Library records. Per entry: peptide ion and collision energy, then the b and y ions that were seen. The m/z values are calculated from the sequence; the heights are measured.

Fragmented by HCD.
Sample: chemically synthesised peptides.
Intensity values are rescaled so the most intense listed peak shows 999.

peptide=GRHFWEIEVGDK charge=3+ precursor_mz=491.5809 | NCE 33
147.113 358 y1
176.098 48 b3²⁺
214.130 200 b2
249.632 90 b4²⁺
262.140 189 y2
319.161 667 y3
330.682 27 y6²⁺
342.672 607 b5²⁺
351.189 680 b3
407.193 999 b6²⁺
418.230 680 y4
463.735 174 b7²⁺
488.243 40 y8²⁺
498.257 967 b4
528.257 205 b8²⁺
547.272 584 y5
606.301 31 b10²⁺
660.356 645 y6
684.336 317 b5
789.399 503 y7
813.379 565 b6
926.463 86 b7
975.478 100 y8
1055.506 69 b8

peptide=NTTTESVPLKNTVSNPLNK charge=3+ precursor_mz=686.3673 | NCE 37
131.081 187 y2²⁺
147.113 390 y1
216.098 668 b2
261.156 659 y2
317.146 68 b3
471.293 999 y4
557.814 224 y10²⁺
585.336 160 y5
662.883 418 y12²⁺
672.367 482 y6
771.436 181 y7
872.484 235 y8
921.502 78 y17²⁺
986.527 528 y9
1114.621 196 y10
1324.758 421 y12

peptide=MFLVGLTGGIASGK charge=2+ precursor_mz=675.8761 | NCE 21
147.113 44 y1
204.134 55 y2
279.116 431 b2
291.166 88 y3
362.203 64 y4
392.200 630 b3
475.287 12 y5
480.280 26 y11²⁺
491.269 318 b4
532.309 57 y6
536.822 197 y12²⁺
548.290 86 b5
589.330 269 y7
610.356 43 y13²⁺
661.374 145 b6
690.378 370 y8
762.422 84 b7
803.462 154 y9
819.443 16 b8
860.484 999 y10
876.465 16 b9
959.552 396 y11
989.549 30 b10
1060.586 30 b11
1072.636 209 y12
1147.618 16 b12
1219.704 17 y13

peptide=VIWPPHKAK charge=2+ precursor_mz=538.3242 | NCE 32
147.113 101 y1
213.160 234 b2
218.150 31 y2
290.682 27 y5²⁺
339.208 170 y6²⁺
346.245 31 y3
399.239 49 b3
432.248 315 y7²⁺
483.304 62 y4
488.790 29 y8²⁺
496.292 20 b4
580.357 294 y5
677.409 999 y6
863.489 347 y7

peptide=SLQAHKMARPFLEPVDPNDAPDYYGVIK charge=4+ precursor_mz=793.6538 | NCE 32
147.113 88 y1
201.123 53 b2
260.197 80 y2
329.182 53 b3
359.265 15 y3
400.219 37 b4
416.287 112 y4
477.750 406 y8²⁺
503.938 25 b13³⁺
512.279 24 b9²⁺
513.269 24 y9²⁺
536.289 19 b14³⁺
537.278 83 b5
579.350 81 y5
607.654 18 b16³⁺
634.340 20 b11²⁺
665.373 56 b6
676.330 82 y12²⁺
690.882 65 b12²⁺
716.362 52 b19³⁺
742.413 156 y6
755.403 442 b13²⁺
796.413 37 b7
803.930 94 b14²⁺
853.464 308 b15²⁺
857.440 138 y7
867.451 47 b8
910.977 999 b16²⁺
919.443 14 b24³⁺
948.478 17 y25³⁺
954.493 737 y8
959.504 19 b17²⁺
1016.525 24 b18²⁺
1023.552 28 b9
1025.530 98 y9
1074.039 83 b19²⁺
1075.028 53 y19²⁺
1109.557 63 b20²⁺
1140.557 59 y10
1254.600 37 y11
1351.653 15 y12
1509.799 31 b13

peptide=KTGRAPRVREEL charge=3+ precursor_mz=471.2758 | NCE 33
132.102 673 y1
230.150 54 b2
384.235 537 b7²⁺
443.272 131 b4
449.759 201 y7²⁺
485.277 421 y8²⁺
511.820 166 b9²⁺
514.310 66 b5
563.328 82 y9²⁺
591.839 548 y10²⁺
642.363 999 y11²⁺
645.357 349 y5

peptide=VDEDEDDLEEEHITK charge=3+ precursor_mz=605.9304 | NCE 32
147.113 549 y1
215.103 748 b2
248.160 679 y2
344.145 148 b3
361.245 283 y3
378.698 37 y6²⁺
443.219 49 y7²⁺
459.172 100 b4
498.303 492 y4
499.761 95 y8²⁺
557.275 79 y9²⁺
588.215 107 b5
614.788 157 y10²⁺
627.346 393 y5
679.310 187 y11²⁺
736.823 400 y12²⁺
756.389 753 y6
801.344 272 y13²⁺
818.269 154 b7
858.858 500 y14²⁺
885.431 999 y7
998.515 434 y8
1113.542 431 y9
1228.569 397 y10
1357.612 143 y11
1472.639 150 y12

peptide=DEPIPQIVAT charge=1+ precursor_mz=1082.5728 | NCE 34
120.066 5 y1
191.103 69 y2
245.077 504 b2
290.171 16 y3
342.130 999 b3
403.255 82 y4
455.214 229 b4
531.314 31 y5
552.266 31 b5
628.366 785 y6
680.325 99 b6
741.451 11 y7
793.409 79 b7
838.503 39 y8
892.477 28 b8
963.515 12 b9